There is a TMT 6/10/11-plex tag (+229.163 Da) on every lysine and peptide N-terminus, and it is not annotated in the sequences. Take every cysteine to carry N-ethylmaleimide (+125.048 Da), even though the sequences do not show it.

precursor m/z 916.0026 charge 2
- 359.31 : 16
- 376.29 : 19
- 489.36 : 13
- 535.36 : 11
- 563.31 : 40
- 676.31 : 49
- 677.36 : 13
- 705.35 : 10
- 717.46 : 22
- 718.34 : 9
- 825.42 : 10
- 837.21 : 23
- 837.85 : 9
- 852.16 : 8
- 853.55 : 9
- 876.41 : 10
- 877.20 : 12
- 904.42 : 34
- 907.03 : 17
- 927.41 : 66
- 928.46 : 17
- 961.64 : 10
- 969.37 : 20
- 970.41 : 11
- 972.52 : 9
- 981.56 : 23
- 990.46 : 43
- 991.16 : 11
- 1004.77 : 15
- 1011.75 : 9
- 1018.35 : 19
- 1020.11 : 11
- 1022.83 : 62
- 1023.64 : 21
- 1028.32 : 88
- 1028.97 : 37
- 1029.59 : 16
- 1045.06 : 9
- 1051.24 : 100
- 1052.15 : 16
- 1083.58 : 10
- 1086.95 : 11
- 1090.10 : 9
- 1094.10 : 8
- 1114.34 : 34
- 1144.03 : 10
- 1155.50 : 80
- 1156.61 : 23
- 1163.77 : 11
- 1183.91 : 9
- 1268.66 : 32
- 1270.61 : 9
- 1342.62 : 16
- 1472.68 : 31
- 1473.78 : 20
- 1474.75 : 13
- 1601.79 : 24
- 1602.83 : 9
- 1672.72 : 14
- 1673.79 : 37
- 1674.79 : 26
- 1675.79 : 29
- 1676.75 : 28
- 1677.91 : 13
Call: EGFLCPLCLK
Probability: 0.99
Mods: only the fixed ones
Elemental formula: C79[13C]8H137N15[15N]2O21S2
Error: +4.4 ppm
Matched intensity: 36%
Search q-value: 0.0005
From protein: Rabenosyn-5 (Rbsn, Q80Y56)
Residues: 12-21
Species: Mus musculus
Stretches of unproven order: G2-F3, P6-L7
Identified fragments:
| m/z | ion |
|---|---|
| 376.29 | y1 |
| 489.36 | y2 |
| 535.36 | a3 |
| 563.31 | b3 |
| 676.31 | b4 |
| 677.36 | b4 M+1 |
| 717.46 | y3 |
| 718.34 | y3 M+1 |
| 876.41 | a5 |
| 904.42 | b5 |
| 907.03 | p-H2O++ |
| 927.41 | y5 |
| 928.46 | y5 M+1 |
| 1155.50 | y6 |
| 1156.61 | y6 M+1 |
| 1268.66 | y7 |
| 1342.62 | b8 |
| 1472.68 | y9 |
| 1473.78 | y9 M+1 |

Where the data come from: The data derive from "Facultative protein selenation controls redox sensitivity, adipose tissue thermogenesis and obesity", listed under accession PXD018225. The sample derives from Mus musculus. The enzyme used for digestion was trypsin. Fragmentation was carried out by CID, with LTQ Orbitrap Velos as the instrument. Fragment masses are of low resolution, good to about 0.5 m/z.